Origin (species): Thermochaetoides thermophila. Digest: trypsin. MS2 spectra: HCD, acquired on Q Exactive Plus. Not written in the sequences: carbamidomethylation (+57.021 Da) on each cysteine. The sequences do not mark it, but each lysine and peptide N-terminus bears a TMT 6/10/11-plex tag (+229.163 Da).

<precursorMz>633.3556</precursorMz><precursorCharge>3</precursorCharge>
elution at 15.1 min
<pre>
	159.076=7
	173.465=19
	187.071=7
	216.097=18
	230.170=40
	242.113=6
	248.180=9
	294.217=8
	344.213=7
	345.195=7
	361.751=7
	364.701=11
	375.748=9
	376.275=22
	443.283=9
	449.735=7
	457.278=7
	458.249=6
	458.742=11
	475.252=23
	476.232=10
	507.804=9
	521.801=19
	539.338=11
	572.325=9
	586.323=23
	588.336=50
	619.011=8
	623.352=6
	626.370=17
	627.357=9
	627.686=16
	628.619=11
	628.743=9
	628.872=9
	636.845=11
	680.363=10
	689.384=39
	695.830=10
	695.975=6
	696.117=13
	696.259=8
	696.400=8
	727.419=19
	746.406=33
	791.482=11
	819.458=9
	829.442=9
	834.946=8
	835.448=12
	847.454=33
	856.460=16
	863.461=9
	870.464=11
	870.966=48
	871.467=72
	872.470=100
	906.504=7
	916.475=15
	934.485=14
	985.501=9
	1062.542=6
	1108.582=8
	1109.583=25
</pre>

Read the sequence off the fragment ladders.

At charge 3+, a precursor m/z of 633.3556 gives a neutral mass of 1897.045 Da.

y ladder (C-terminus first), start = water + proton (19.018):
y1 376.275: +357.257 = K(+229.16)
y2 539.338: +163.063 = Y
y3 626.370: +87.032 = S
y4 727.419: +101.049 = T
y5 856.460: +129.041 = E
y6 985.501: +129.041 = E
Whole peptide (MH+) minus the last y ion: 912.55 = residues not identified by this step

From these steps alone: [912.55 Da]EETSYK.

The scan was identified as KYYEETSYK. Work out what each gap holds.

912.55 Da is [TMT6plex]-K[TMT6plex]YY, whose residues add up to 912.547.
Whole peptide: calculated 1897.044 Da, measured 1897.045.

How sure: 0.99
Fragment ions: 230.170 cleaved tag; 586.323 b5++; 376.275 y1+; 727.419 y4+; 521.801 b4++; 626.370 y3+; 856.460 y5+; 636.845 b6++; 539.338 y2+; 680.363 b7++; 985.501 y6+; 375.748 b2++; 294.217 b1++; 457.278 b3++